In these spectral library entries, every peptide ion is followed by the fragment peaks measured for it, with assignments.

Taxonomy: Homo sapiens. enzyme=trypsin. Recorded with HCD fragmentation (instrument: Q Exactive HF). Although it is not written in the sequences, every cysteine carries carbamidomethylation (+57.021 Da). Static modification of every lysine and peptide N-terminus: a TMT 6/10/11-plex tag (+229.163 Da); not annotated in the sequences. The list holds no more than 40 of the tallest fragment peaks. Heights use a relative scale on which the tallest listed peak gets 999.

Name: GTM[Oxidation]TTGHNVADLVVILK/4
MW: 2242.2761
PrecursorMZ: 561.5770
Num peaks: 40
110.0716 369 imm H
120.0810 116
136.0758 121
175.1190 123
185.1649 106
230.1704 300 tag ion
230.1766 57
345.1966 79
376.2756 785 y_1
420.2323 59
434.2299 99
452.2314 205
458.2812 104
466.2289 219 b_7^2
470.2722 118
489.3598 806 y_2
491.2513 276
502.3048 76
509.2531 101
523.2505 627 b_8^2
540.7858 116
558.7874 112
571.3657 76
572.7849 357 b_9^2
590.2682 77
602.4440 308 y_3
608.3033 130 b_10^2
625.3044 71
633.8176 373
642.8743 66
656.8114 60 b_11-H2O^2
657.3045 105 b_11-NH3^2
665.8165 999 b_11^2
685.4082 97
701.5123 125 y_4
722.3583 91 b_12^2
730.3932 94 b_6-CH4SO
737.3359 64
737.3701 59 b_5
794.3915 122 b_6
Posterior probability: 99%

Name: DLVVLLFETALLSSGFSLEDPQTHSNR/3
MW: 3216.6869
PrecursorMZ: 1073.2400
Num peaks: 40
110.0716 33 imm H
120.0810 490 imm F
155.0702 32
175.1190 46 y_1
195.0765 47
213.0870 87 int DP
226.1186 35 int PQ
233.1649 41 int LF-CO
249.1234 36 int FE-CO
261.1598 55 int LF
277.1183 118 int FE
345.1970 73 b_1
360.1553 303
376.1940 67 y_3
385.2547 206
441.7967 269
458.2811 128 b_2
473.2395 39
513.2531 85 y_4
515.3311 87
529.3549 37 a_3
557.3499 319 b_3
614.3007 76 y_5
621.3707 44
630.3760 29
656.4180 700 b_4
656.8895 49
768.4985 33
769.5018 999 b_5
779.3797 29
821.4012 47 y_7-H2O
822.3834 87 y_7-NH3
839.4116 886 y_7
882.5858 859 b_6
954.4391 38 y_8
1029.6545 104 b_7
1083.4814 32 y_9
1158.6979 57 b_8
1241.7340 38 b_9-H2O
1283.5968 43 y_11
Posterior probability: 99%

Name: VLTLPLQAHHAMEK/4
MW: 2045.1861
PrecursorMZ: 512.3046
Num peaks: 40
110.0716 759 imm H
120.0810 453
136.0758 555
159.0917 261
230.1703 999 tag ion
230.1766 341
301.2437 142 a_1
320.6813 356
329.2383 306 b_1
371.2547 137
376.2756 688 y_1
380.7132 145
384.2965 202
441.3177 248
442.3225 399 b_2
448.2920 213
459.2762 313
487.3079 254 y_2-H2O
491.3030 147
498.8157 554
504.3343 387
525.3600 272 b_3-H2O
526.8397 158
538.3707 283
540.8373 187
543.3708 406 b_3
558.3452 622
575.3717 217
587.4282 126
622.3318 139
636.3589 232 y_3
656.4543 147 b_4
688.4553 155
691.3975 175
707.3959 331 y_4
721.4083 148
760.4191 177
778.4300 172
844.4545 165 y_5
849.4662 220
Posterior probability: 99%

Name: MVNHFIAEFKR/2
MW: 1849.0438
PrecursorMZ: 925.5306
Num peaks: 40
110.0716 245 imm H
120.0812 64 imm F
136.0758 59
138.0551 76
173.1497 116
175.1190 202 y_1
176.1599 78
188.1598 87
209.2625 93
209.2689 169
230.1703 999 tag ion
230.1764 103
248.1809 107
301.2076 63
333.2153 241 a_1
361.2106 529 b_1
376.2756 90
414.2912 69
432.2846 79 a_2
460.2790 221 b_2
546.3278 58 a_3
574.3221 271 b_3
679.4459 87 y_3
683.3847 152 a_4
711.3810 206 b_4
830.4549 95 a_5
858.4500 159 b_5
862.4974 58 y_5-NH3
879.5262 140 y_5
917.0160 100 parent-NH3^2
971.5329 81 b_6
975.5823 68 y_6-NH3
992.6098 101 y_6
1139.6788 195 y_7
1276.7368 113 y_8
1390.7803 66 y_9
1489.8486 120 y_10
1676.9001 65
1691.9302 127
1694.9340 123
Posterior probability: 99%